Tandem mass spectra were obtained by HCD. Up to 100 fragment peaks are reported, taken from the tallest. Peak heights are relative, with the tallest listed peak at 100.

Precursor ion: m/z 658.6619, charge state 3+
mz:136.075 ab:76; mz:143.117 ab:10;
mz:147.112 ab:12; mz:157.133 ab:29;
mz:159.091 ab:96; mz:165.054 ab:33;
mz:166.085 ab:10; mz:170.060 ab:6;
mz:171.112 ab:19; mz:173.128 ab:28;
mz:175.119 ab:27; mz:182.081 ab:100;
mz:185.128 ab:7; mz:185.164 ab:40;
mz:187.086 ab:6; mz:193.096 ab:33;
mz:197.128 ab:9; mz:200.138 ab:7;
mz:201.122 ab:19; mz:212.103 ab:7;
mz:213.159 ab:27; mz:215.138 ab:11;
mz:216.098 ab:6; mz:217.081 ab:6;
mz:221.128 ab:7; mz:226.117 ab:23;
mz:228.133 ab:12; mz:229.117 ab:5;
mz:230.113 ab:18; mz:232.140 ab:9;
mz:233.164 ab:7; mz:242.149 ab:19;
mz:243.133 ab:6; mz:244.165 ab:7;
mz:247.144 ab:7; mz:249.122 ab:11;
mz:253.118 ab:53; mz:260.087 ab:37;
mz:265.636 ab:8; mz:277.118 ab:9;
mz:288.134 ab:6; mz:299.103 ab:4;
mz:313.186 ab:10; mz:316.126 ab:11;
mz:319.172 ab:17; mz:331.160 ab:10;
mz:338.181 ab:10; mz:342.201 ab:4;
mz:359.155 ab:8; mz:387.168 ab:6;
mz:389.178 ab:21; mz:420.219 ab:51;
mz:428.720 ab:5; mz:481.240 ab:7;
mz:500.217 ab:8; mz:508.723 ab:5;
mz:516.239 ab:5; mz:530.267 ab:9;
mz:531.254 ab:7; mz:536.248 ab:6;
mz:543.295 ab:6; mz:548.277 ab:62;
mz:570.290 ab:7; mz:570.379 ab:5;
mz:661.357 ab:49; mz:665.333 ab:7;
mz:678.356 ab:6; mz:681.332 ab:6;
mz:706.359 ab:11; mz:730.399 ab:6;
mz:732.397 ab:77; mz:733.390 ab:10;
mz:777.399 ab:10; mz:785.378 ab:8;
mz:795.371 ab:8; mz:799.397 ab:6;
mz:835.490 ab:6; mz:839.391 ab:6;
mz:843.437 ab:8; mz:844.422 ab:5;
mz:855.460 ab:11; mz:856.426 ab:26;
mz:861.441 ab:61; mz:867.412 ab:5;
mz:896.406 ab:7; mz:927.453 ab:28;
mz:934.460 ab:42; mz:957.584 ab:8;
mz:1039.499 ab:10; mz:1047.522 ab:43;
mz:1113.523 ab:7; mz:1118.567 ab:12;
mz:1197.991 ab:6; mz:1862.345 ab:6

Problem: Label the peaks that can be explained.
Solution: 143.117 [GL-CO internal], 157.133 [AL-CO internal], 159.091 [W immonium], 171.112 [GL internal], 175.119 [y1], 185.128 [AL internal], 200.138 [VQ-CO internal], 212.103 [QT-H2O internal], 228.133 [VQ internal], 230.113 [QT internal], 232.140 [y2], 242.149 [LQ internal], 260.087 [b3], 265.636 [y5-H2O²⁺], 288.134 [WE-CO internal], 313.186 [LQA internal], 316.126 [WE internal], 319.172 [y3], 331.160 [a4], 359.155 [b4], 387.168 [AWE internal], 420.219 [y4], 530.267 [y5-H2O], 531.254 [y5-NH3], 548.277 [y5], 661.357 [y6], 732.397 [y7], 785.378 [b8], 839.391 [b9-NH3], 843.437 [y8-H2O], 844.422 [y8-NH3], 861.441 [y8], 927.453 [b10], 1047.522 [y9], 1113.523 [b11], 1118.567 [y10]

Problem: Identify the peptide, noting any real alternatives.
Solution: SGDVQGLQAAWEALQTSGR
Match confidence: almost certain

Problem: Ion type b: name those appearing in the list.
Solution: b3, b4, b8, b10 and b11.

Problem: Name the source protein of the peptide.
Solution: UPF0696 protein C11orf68 (C11orf68, Q9H3H3), residues 131 to 149.

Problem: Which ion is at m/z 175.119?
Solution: The peak at m/z 175.119 is assigned to y1, which represents the last residue (R), charge 1+.